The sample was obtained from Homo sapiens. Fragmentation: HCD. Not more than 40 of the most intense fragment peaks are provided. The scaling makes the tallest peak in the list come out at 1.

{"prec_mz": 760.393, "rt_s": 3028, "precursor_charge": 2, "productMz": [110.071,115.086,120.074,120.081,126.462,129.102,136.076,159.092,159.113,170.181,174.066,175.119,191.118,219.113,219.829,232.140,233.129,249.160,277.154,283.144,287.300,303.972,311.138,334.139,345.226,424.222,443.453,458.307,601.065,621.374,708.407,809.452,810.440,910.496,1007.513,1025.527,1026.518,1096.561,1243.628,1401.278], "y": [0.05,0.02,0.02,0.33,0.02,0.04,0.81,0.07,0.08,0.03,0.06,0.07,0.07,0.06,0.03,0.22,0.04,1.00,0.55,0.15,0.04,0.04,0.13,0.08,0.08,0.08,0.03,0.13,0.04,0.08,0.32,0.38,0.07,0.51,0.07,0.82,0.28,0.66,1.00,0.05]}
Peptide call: IYFADTTSYLIGR, probability 99%
Formula: C71H106N16O21
Protein's organism: Homo sapiens
Observed mass: 1518.771 Da
What each peak is: 120.081 immonium F, 136.076 immonium Y, 175.119 y1, 191.118 int FA-28, 219.113 int FA, 232.140 y2, 249.160 a2, 277.154 b2, 283.144 int YF-28, 311.138 int YF, 334.139 int FAD, 345.226 y3, 424.222 b3, 458.307 y4, 621.374 y5, 708.407 y6, 809.452 y7, 910.496 y8, 1007.513 y9-18, 1025.527 y9, 1096.561 y10, 1243.628 y11